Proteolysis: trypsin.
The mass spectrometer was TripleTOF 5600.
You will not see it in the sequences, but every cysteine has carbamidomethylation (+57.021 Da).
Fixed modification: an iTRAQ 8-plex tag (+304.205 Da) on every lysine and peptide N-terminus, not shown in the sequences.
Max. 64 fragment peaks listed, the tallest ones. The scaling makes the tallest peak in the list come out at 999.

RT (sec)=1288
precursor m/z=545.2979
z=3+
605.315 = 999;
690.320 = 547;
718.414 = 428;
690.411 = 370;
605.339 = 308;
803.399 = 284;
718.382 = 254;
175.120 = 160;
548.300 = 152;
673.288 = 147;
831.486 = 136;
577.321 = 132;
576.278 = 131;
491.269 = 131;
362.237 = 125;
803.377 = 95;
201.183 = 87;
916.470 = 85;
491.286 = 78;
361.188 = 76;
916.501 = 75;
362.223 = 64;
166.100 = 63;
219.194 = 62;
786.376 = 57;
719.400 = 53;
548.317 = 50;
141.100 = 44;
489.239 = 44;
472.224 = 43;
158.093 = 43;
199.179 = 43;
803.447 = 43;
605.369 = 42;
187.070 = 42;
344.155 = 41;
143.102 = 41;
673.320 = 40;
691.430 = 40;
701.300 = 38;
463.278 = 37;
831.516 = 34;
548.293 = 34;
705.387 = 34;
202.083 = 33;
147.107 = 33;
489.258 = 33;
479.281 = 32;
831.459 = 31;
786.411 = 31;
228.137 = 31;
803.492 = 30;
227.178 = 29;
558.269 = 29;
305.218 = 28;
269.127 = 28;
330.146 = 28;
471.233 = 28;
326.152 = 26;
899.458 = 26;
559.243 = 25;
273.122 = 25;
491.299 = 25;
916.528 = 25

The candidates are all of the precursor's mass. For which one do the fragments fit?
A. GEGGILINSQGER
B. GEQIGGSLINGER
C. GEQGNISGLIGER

A = GEGGILINSQGER.

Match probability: 0.99
What each peak is:
y1-NH3+ 158.093
y1+ 175.120
int EG 187.070
int NS 202.083
int IL 227.178
int IN 228.137
int SQG 273.122
y3-NH3+ 344.155
y3+ 361.188
b1+ 362.237
a2+ 463.278
y4-H2O+ 471.233
y4+ 489.239
b2+ 491.269
b3+ 548.300
y5-H2O+ 558.269
y5-NH3+ 559.243
y5+ 576.278
b4+ 605.315
y6-NH3+ 673.288
y6+ 690.320
a5+ 690.411
b5+ 718.414
y7-NH3+ 786.376
y7+ 803.399
a6+ 803.492
b6+ 831.486
y8-NH3+ 899.458
y8+ 916.470